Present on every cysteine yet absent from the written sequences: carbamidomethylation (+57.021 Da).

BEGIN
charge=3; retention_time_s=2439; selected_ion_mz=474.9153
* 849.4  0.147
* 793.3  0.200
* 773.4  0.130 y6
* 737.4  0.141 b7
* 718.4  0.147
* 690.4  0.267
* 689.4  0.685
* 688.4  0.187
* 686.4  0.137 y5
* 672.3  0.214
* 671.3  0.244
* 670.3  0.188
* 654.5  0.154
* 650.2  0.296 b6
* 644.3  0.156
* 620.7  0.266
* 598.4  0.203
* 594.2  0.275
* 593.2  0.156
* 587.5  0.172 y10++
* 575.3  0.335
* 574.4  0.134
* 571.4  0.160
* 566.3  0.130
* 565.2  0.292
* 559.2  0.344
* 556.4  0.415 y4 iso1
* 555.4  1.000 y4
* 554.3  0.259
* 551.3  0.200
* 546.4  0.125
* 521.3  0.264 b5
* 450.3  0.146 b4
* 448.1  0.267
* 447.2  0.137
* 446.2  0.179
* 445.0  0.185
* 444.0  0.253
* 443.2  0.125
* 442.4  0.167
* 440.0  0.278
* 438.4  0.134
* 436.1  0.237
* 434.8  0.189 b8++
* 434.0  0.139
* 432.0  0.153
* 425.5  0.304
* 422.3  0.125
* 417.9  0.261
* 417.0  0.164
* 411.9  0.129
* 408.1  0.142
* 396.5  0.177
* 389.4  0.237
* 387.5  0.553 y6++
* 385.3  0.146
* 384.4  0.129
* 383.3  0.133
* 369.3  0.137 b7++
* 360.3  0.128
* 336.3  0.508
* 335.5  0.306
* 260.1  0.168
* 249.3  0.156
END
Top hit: SR[+6.0201]AEAESMYQIK[+4.0251] [high]
Modifications: a heavy SILAC label on R2 and a SILAC label on K12; Precursor mass error: +1.6 ppm; Matched intensity: 25%; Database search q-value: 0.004; Protein's organism: Homo sapiens

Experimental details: Origin (species): Homo sapiens. The sample: strain: RPE-1; material: cell lysate; extract: GFP nanotrap immunoprecipitation; silac channels: GFP (light), GFP-SNX3 (medium), GFP-SNX12 (heavy). Protein digestion was performed with trypsin. MS instrument: LTQ Orbitrap Velos | fragmentation: CID. Fragments were measured at unit resolution, so match them within 0.5 m/z.